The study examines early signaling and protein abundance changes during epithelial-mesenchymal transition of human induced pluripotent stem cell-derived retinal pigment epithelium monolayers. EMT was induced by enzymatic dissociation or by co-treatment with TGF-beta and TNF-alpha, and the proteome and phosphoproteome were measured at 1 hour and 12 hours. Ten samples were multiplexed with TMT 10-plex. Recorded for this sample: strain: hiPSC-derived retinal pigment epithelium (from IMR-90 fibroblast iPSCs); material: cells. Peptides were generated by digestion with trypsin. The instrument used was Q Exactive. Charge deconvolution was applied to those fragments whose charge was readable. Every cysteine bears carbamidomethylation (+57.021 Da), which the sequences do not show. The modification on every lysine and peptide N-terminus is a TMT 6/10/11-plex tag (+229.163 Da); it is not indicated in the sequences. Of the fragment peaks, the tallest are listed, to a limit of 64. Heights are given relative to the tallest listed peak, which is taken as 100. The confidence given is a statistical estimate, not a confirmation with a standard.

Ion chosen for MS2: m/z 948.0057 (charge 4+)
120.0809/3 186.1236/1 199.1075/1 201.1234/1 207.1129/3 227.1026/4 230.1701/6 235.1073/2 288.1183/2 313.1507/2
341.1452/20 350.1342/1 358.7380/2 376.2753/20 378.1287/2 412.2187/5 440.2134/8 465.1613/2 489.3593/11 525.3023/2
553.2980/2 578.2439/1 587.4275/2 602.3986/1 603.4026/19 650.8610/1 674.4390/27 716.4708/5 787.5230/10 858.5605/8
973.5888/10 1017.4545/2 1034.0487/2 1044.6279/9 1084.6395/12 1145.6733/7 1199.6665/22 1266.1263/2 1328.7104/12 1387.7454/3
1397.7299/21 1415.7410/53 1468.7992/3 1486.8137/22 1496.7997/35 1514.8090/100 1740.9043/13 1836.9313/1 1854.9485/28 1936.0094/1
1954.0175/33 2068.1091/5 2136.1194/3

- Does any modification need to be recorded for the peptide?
  No, there is none to report.

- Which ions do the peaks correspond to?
  y1 +K at 376.2753 | y2 +L at 489.3593 | y3 +N at 603.4026 | y4 +A at 674.4390 | y5 +L at 787.5230 | y6 +A at 858.5605 | y7 +D at 973.5888 | y8 +A at 1044.6279 | y9 +T at 1145.6733 | b1 +K at 587.4275 | b2 +E at 716.4708 | b2++ at 358.7380 | b6 at 1084.6395 | b7 +D at 1199.6665 | b8 +E at 1328.7104 | b9 +S at 1415.7410 | b10 +V at 1514.8090 | b12 +PE at 1740.9043 | b13 +N at 1854.9485 | b14 +V at 1954.0175 | b15++ +L at 1034.0487 | b19++ at 1266.1263 | b9-H2O at 1397.7299 | b10-H2O at 1496.7997 | b13-H2O at 1836.9313 | b14-H2O at 1936.0094 | b16-H2O at 2136.1194 | a9 at 1387.7454 | a10 at 1486.8137 | internal-EP-CO at 199.1075 | internal-LS at 201.1234 | internal-SF-CO at 207.1129 | internal-EP at 227.1026 | internal-SF at 235.1073 | internal-TAD at 288.1183 | internal-PEN at 341.1452 | internal-SFD at 350.1342 | internal-FDD at 378.1287 | internal-VPEN at 440.2134 | internal-SFDD at 465.1613 | internal-PENVL at 553.2980 | F immonium at 120.0809 | whole tag at 230.1701

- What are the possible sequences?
  KEPVGDDESVPENVLSFDDLTADALANLK (secure, 99%)

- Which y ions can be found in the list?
  y1, y2, y3, y4, y5, y6, y7, y8 and y9.

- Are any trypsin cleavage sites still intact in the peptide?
  1 found, after K1.